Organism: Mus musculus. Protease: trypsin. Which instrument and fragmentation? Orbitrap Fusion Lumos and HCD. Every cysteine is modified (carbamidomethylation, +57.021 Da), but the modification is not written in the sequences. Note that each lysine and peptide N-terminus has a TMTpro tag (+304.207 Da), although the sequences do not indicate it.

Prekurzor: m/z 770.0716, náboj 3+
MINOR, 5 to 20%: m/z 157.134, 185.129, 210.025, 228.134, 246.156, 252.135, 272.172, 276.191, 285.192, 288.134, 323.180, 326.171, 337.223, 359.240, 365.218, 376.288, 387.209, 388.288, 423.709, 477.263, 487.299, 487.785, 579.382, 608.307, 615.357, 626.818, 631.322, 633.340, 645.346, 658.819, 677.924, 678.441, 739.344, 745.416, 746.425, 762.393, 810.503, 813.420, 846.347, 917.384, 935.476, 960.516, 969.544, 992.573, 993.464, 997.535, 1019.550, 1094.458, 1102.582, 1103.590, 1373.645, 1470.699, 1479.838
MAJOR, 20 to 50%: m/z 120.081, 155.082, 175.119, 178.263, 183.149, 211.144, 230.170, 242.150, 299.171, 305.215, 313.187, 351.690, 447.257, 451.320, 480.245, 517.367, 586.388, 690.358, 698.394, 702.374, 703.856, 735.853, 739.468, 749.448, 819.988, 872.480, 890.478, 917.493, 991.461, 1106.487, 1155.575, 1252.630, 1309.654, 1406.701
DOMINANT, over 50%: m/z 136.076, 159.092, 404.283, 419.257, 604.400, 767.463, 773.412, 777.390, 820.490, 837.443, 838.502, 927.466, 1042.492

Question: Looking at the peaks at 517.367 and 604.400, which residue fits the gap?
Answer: The residue matching the gap of 87.033 is serine (S), residue mass 87.032.

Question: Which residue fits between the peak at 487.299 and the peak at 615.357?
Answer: The distance between the peaks is 128.058, which fits the residue mass of glutamine (Q), 128.059.

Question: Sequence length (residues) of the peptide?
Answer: Residues: 18.

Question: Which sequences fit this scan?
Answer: VLSYAPGPLDNDM(ox)QQLAR
Match confidence: near certain
Other candidates: nothing close

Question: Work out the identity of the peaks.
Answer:
- Y immonium, 136.076
- y1, 175.119
- y2, 246.156
- int PGP, 252.135
- tag ion, 305.215
- int QLA, 313.187
- int PLD, 326.171
- y3, 359.240
- int PGPL, 365.218
- a1, 376.288
- b1, 404.283
- int PGPLD, 480.245
- y4, 487.299
- b2, 517.367
- b3-H2O, 586.388
- b3, 604.400
- y5, 615.357
- y11-CH4SO^2, 626.818
- y11^2, 658.819
- y6-CH4SO, 698.394
- y13-CH4SO^2, 703.856
- y13^2, 735.853
- a4, 739.468
- b4-H2O, 749.448
- y6, 762.393
- b4, 767.463
- a5, 810.503
- y7-CH4SO, 813.420
- b5-H2O, 820.490
- b5, 838.502
- y8-CH4SO, 927.466
- y8, 991.461
- b7, 992.573
- y9-CH4SO, 1042.492
- y9, 1106.487
- y10-CH4SO, 1155.575
- y11-CH4SO, 1252.630
- y12-CH4SO, 1309.654
- y12, 1373.645
- y13-CH4SO, 1406.701
- y13, 1470.699
Likely co-fragmented peptide: NPEGAVFTWEPSTGKDAVQK (4+), giving y1 451.320, y2 579.382, b4 702.374, b5 773.412, b6 872.480, b7 1019.550